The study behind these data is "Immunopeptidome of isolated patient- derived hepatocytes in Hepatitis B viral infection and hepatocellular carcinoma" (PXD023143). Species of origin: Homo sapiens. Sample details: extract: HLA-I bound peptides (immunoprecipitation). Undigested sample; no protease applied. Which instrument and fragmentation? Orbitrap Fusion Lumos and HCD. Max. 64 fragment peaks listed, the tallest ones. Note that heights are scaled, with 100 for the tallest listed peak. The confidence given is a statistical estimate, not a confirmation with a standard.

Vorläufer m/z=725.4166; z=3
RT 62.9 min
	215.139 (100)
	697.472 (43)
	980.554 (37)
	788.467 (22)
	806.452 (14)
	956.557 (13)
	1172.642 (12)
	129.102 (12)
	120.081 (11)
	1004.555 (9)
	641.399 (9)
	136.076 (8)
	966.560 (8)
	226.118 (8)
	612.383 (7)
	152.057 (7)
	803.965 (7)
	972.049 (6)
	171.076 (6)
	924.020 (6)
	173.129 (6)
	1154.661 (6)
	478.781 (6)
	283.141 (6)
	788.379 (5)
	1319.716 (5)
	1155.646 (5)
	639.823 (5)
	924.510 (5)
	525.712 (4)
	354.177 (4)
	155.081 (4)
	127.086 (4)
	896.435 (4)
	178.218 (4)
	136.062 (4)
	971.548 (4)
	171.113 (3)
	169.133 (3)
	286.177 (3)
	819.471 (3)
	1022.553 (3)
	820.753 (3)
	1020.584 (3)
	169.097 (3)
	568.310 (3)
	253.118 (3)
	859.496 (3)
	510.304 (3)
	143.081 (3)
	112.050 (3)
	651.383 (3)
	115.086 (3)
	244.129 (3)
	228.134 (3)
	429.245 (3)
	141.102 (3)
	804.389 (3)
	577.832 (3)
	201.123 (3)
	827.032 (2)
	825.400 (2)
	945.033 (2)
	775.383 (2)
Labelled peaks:
| m/z | ion |
|---|---|
| 120.081 | F immonium |
| 141.102 | internal PA-CO |
| 169.097 | internal PA |
| 215.139 | y2 |
| 226.118 | b2-H2O |
| 228.134 | internal NI |
| 244.129 | b2 |
| 283.141 | b3-H2O |
| 286.177 | y3 |
| 354.177 | internal PQGA |
| 429.245 | b4 |
| 478.781 | b9 2+ |
| 510.304 | b5-H2O |
| 568.310 | y6 |
| 577.832 | b11 2+ |
| 641.399 | b6 |
| 651.383 | internal PTPKNI |
| 788.467 | b7 |
| 803.965 | b15 2+ |
| 945.033 | b18 2+ |
| 956.557 | b9 |
| 971.548 | b19-H2O 2+ |
| 972.049 | b19-NH3 2+ |
| 980.554 | b19 2+ |
| 1020.584 | y10 |
| 1154.661 | b11 |
Top candidate: KDGKVIFPAPTPKNIPQGAPV
P(correct): 0.90
Monoisotopic mass: 2173.2259 Da
Mass error: +0.9 ppm
Explained intensity: 54%
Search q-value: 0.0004
Protein match: NAD(P) transhydrogenase, mitochondrial (NNT, Q13423)
Residues: 430-450
Taxon: Homo sapiens
Observed mass: 2173.228 Da
Order taken from the database: K1-D2, G3-K4, V5-I6, P8-A9, P10-T11, P12-I15, P16-G18, P20-V21